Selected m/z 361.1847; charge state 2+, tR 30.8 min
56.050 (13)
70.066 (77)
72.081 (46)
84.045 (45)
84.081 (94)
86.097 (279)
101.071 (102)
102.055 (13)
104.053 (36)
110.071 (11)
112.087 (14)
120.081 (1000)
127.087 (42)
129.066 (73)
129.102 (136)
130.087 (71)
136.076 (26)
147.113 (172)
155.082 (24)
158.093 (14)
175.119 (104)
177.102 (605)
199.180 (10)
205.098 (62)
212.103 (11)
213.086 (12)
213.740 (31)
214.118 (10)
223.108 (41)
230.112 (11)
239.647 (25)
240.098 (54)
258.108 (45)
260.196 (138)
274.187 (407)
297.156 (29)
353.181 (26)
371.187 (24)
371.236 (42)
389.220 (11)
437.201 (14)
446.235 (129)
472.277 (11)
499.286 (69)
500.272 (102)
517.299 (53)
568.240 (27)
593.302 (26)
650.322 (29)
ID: AGFGDVR
Match probability: 99%
Cleavages seen: 5 of 6 | Species: Dreissena polymorpha | Neutral mass: 720.355 Da
Peak assignments:
175.12,y1
274.19,y2
446.24,y4
593.30,y5
297.16,y5 2+
650.32,y6
129.07,b2
158.09,y1-NH3
101.07,a2
177.10,int GF-CO
205.10,int GF
72.08,immonium V
112.09,immonium R-NH3
120.08,immonium F

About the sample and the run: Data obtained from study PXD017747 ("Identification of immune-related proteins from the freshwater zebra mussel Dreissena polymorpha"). Sampled organism(s): Dreissena polymorpha. Proteins were cut into peptides with trypsin. Spectrometer: Q Exactive HF.